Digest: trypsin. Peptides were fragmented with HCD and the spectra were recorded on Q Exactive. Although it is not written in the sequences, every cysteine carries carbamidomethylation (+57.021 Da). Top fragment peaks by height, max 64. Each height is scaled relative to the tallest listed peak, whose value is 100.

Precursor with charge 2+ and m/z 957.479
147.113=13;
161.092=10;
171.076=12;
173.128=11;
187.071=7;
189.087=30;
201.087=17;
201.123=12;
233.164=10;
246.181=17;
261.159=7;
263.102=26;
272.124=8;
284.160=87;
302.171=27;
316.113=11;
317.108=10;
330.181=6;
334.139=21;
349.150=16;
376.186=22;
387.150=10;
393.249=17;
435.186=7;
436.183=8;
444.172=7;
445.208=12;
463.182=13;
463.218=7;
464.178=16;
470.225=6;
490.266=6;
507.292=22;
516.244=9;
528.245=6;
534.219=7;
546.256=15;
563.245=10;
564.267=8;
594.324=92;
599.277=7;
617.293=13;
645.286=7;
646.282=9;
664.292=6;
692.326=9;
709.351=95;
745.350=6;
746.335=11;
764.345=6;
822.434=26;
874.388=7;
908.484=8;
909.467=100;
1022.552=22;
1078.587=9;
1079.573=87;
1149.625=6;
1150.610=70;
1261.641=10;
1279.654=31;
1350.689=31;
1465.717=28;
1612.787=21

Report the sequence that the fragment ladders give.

Neutral mass 1912.943 Da (precursor m/z 957.479, 2+).

The y-ion series, read from the C-terminus, with a start of 19.018 (water plus a proton):
y1 147.113: +128.095 = K
y2 246.181: +99.068 = V
y3 393.249: +147.068 = F
y4 507.292: +114.043 = N
y5 594.324: +87.032 = S
y6 709.351: +115.027 = perhaps D
y7 822.434: +113.083 = L/I
y8 909.467: +87.033 = S
y9 1022.552: +113.085 = L/I
y10 1079.573: +57.021 = G
y11 1150.610: +71.037 = A
y12 1279.654: +129.044 = E
y13 1350.689: +71.035 = A
y14 1465.717: +115.028 = D
y15 1612.787: +147.070 = F
From the last y ion to the intact peptide (MH+): 301.16 = a gap (residues unknown)

Reading the b ions from the N-terminus, with a proton (1.007) as the start:
b2 189.087: +188.080 = possibly G + M, or S + T
b3 302.171: +113.084 = L/I
b5 564.267: +262.096 = possibly D + F, or M + M
b7 764.345: +200.078 = possibly A + E

Combined: [gap 188.080]LFDAEAGLSL[gap 115.027]SNFVK. These steps give only the mass of each gap. Each L may be isoleucine.

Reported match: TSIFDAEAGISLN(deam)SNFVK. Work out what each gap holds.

188.080: TS, 188.080 by calculation
115.027: N(deam), 115.027 by calculation
Total: 1912.942 Da calculated, 1912.943 Da from the precursor.

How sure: very strong, 99%
Ion assignments:
m/z 909.47: y8
m/z 709.35: y6
m/z 594.32: y5
m/z 1079.57: y10
m/z 284.16: b3-H2O
m/z 1150.61: y11
m/z 1279.65: y12
m/z 1350.69: y13
m/z 189.09: b2
m/z 1465.72: y14
m/z 302.17: b3
m/z 263.10: internal-FD
m/z 822.43: y7
m/z 376.19: internal-IFD
m/z 1022.55: y9
m/z 507.29: y4
m/z 1612.79: y15
m/z 334.14: internal-FDA
m/z 201.09: internal-AE
m/z 393.25: y3
m/z 246.18: y2
m/z 464.18: internal-N(deam)SNF
m/z 349.15: internal-SNF
m/z 546.26: b5-H2O
m/z 147.11: y1
m/z 463.18: internal-FDAE
m/z 617.29: b6-H2O
m/z 171.08: b2-H2O
m/z 201.12: internal-SI
m/z 173.13: internal-SI-CO
m/z 316.11: internal-DAE
m/z 746.34: b7-H2O
m/z 233.16: internal-IF-CO
m/z 387.15: internal-DAEA
m/z 161.09: a2
m/z 317.11: internal-N(deam)SN
m/z 1261.64: y12-H2O
m/z 692.33: y6-NH3
m/z 564.27: b5
m/z 272.12: internal-AEA
m/z 261.16: internal-IF
m/z 187.07: internal-DA
m/z 463.22: internal-SIFD
m/z 874.39: b9-H2O
m/z 764.35: b7
m/z 490.27: y4-NH3